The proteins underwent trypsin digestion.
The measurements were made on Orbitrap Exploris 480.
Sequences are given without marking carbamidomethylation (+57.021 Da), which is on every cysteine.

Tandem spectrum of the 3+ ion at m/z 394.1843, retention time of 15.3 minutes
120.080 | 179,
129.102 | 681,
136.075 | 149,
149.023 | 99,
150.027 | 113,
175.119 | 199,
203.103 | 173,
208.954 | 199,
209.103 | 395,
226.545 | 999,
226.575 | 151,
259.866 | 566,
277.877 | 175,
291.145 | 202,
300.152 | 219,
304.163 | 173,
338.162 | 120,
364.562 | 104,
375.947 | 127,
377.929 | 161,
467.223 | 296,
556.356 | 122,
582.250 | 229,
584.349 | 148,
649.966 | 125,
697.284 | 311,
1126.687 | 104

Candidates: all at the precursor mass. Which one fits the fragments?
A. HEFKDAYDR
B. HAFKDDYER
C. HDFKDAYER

B fits best. How many b and y ions does each candidate match? 1 for A, 7 for B and 3 for C.

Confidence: 99%
Annotated peaks: 120.080 is imm F, 136.075 is imm Y, 175.119 is y1, 209.103 is b2, 291.145 is b5-H2O++, 300.152 is b5++, 304.163 is y2, 338.162 is b3-H2O, 467.223 is y3, 582.250 is y4, 697.284 is y5